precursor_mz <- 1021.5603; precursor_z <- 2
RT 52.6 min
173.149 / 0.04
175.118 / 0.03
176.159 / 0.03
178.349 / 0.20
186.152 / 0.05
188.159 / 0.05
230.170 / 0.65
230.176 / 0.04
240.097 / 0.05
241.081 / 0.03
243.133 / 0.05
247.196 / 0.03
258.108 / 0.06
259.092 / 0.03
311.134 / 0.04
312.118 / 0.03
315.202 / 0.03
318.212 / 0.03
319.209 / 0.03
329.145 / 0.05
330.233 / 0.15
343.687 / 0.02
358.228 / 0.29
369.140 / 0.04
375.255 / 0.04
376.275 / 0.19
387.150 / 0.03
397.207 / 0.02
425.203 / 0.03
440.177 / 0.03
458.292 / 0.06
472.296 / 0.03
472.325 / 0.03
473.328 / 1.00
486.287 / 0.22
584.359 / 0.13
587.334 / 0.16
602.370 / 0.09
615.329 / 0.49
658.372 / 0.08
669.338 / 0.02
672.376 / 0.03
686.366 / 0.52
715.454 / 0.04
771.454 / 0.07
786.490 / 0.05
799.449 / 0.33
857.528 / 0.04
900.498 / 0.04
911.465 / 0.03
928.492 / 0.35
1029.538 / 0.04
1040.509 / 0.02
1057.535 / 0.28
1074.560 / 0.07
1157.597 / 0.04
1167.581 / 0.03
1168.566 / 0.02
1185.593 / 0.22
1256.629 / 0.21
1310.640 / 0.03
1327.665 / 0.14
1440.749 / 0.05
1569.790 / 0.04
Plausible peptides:
1. (tmt)-QQEALEEQAALEPK(tmt) 99%
Modified residues: a TMT 6/10/11-plex tag on the N-terminus and a TMT 6/10/11-plex tag on K14
Elemental formula: C83[13C]8H150N20[15N]2O30
Intensity explained: 88%
Bond coverage: 13 of 13
Measured neutral mass: 2041.106 Da
Residues the ladder does not order: none
Annotation:
376.28: y1
473.33: y2
602.37: y3
715.45: y4
786.49: y5
857.53: y6
358.23: b1
486.29: b2
615.33: b3
686.37: b4
799.45: b5
928.49: b6
1057.54: b7
1185.59: b8
1256.63: b9
1327.67: b10
1440.75: b11
1569.79: b12
584.36: y3-H2O
669.34: b4-NH3
911.47: b6-NH3
1040.51: b7-NH3
1167.58: b8-H2O
1168.57: b8-NH3
1310.64: b10-NH3
330.23: a1
458.29: a2
587.33: a3
658.37: a4
771.45: a5
900.50: a6
1029.54: a7
1157.60: a8
240.10: internal-QE-H2O
241.08: internal-EE-H2O
243.13: internal-LE
258.11: internal-QE
259.09: internal-EE
311.13: internal-QEA-H2O
329.15: internal-QEA
369.14: internal-EEQ-H2O
387.15: internal-EEQ
230.17: cleaved tag

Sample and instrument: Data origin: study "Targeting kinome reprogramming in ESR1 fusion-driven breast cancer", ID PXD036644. Species in the dataset: Homo sapiens and Mus musculus. Sample details: material: patient-derived xenograft tumor; clinical group: ER-positive breast cancer; fraction: 05. Enzyme used for proteolysis: trypsin. Spectra were acquired by HCD fragmentation; the instrument was LTQ Orbitrap.